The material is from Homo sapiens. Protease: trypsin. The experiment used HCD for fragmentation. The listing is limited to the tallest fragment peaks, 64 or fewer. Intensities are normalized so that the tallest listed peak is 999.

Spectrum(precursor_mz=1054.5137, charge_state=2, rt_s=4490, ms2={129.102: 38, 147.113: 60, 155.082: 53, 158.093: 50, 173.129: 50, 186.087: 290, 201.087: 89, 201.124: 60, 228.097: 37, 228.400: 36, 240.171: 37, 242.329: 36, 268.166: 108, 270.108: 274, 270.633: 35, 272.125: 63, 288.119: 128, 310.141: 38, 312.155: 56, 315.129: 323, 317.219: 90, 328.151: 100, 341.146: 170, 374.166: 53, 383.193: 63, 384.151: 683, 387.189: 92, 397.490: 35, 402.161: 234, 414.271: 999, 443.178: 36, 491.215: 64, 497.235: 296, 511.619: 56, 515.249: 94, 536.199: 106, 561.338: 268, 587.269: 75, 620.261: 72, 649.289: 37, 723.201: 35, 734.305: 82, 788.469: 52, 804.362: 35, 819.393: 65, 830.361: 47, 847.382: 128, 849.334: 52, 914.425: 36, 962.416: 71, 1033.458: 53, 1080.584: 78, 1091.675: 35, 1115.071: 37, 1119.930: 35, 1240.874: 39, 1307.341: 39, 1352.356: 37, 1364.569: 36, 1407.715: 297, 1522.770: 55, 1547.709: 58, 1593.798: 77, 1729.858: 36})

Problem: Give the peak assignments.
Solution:
ion	m/z
y1	147.113
y3	317.219
y4	414.271
y5	561.338
y7	788.469
y9	1080.584
y12	1407.715
y13	1522.770
y14	1593.798
b2	186.087
b3	315.129
b4	402.161
b5	515.249
b14	1547.709
y1-H2O	129.102
b4-H2O	384.151
b5-H2O	497.235
a2	158.093
a4	374.166
int PG	155.082
int SL-CO	173.129
int AE	201.087
int SL	201.124
int PGL	268.166
int AES-H2O	270.108
int AES	288.119
int PTE-H2O	310.141
int PTE	328.151
int SLAD	387.189
int DPTE	443.178
int PTEY	491.215
int EYEN	536.199
int PTEYE	620.261
int PTEYEN	734.305

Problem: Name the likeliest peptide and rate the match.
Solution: {"[Carbamyl]-AAESLADPTEYENLFPGLK": 0.99}

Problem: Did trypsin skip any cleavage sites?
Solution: No site was missed.

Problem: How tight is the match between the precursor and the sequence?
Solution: The error is +0.9 ppm, given a calculated m/z of 1054.5128.

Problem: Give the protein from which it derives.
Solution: Coatomer subunit beta' (COPB2, P35606), residues 784 to 802.